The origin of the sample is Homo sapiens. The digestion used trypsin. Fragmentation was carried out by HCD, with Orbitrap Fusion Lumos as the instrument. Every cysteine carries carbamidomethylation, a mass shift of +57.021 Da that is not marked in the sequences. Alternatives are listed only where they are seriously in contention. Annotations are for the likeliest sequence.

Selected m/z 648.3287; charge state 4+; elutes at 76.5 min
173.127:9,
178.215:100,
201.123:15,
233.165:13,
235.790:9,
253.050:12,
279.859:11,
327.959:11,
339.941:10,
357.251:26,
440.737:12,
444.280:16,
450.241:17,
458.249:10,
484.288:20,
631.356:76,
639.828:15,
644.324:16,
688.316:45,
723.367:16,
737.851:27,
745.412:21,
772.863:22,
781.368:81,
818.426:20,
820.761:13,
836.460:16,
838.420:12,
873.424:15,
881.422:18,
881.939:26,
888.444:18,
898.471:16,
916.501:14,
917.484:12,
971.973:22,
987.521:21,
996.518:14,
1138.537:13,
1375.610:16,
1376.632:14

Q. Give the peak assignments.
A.
357.251: y_3
444.280: y_4
888.444: y_7
987.521: y_8
1375.610: y_11
688.316: y_11²⁺
737.851: y_12²⁺
781.368: y_13²⁺
881.422: y_15²⁺
484.288: b_4
631.356: b_5
916.501: b_8
772.863: y_13-NH3²⁺
971.973: y_17-NH3²⁺
898.471: b_8-H2O
450.241: b_8-NH3²⁺
173.127: internal-SI-CO
201.123: internal-SI

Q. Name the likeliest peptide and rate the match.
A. K[+114.0429]GIAFPTSISVNNCVCHFSPLK (0.99)

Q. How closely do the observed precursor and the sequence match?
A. The mass error is +1.0 ppm, as the calculated m/z is 648.3281.

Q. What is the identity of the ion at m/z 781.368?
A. m/z 781.368 represents y_13²⁺, namely the last 13 residues (SVNNCVCHFSPLK), charge 2+.